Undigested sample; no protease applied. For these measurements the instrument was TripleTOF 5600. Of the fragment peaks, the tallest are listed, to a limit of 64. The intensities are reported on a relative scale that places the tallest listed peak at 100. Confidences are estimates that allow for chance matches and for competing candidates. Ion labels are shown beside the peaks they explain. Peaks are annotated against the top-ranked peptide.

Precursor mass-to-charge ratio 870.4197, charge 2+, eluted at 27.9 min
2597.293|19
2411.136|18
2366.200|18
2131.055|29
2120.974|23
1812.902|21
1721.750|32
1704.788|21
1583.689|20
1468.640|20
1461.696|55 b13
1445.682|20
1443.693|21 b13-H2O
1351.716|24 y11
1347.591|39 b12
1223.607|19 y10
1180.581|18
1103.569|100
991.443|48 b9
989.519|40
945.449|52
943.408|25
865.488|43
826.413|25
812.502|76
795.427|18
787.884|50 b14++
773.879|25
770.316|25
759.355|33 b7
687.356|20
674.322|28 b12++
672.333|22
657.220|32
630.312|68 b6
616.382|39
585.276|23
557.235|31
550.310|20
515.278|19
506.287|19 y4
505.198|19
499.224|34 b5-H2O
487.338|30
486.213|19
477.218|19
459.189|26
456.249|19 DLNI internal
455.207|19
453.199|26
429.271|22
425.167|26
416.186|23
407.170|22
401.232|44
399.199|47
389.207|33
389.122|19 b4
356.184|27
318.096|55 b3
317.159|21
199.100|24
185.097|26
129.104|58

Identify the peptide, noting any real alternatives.
DSDAKIEECKDLNIF
Confidence: 99%

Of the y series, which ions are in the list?
y4, y10 and y11.

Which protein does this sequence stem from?
Mucolipin-2 (MCOLN2, Q8IZK6), residues 266 to 280.

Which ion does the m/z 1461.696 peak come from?
m/z 1461.696 corresponds to b13, i.e. the first 13 residues (DSDAKIEECKDLN), charge 1+.

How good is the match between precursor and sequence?
Using the theoretical m/z of 870.4115, one obtains an error of +9.5 ppm.